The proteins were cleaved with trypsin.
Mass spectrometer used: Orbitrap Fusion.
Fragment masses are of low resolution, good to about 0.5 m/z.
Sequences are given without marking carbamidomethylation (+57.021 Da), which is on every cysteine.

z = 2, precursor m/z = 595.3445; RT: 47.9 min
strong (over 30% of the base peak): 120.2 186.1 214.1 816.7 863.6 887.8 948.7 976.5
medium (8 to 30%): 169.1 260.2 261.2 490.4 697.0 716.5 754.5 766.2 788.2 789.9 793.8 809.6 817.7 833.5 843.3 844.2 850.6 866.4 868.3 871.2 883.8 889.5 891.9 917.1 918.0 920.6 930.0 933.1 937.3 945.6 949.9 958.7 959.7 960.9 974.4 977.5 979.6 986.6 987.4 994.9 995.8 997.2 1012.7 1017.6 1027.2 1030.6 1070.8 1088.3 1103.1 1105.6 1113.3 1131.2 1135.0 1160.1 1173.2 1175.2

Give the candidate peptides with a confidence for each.
NVIFLLDDIK 99%

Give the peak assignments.
120.2 imm. F, 186.1 a2, 214.1 b2, 260.2 y2, 490.4 y4, 716.5 y6, 863.6 y7, 976.5 y8, 977.5 y8 isotope

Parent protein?
Tryptophan--tRNA ligase (trpS, P57602), residues 206 to 215.

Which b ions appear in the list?
b2.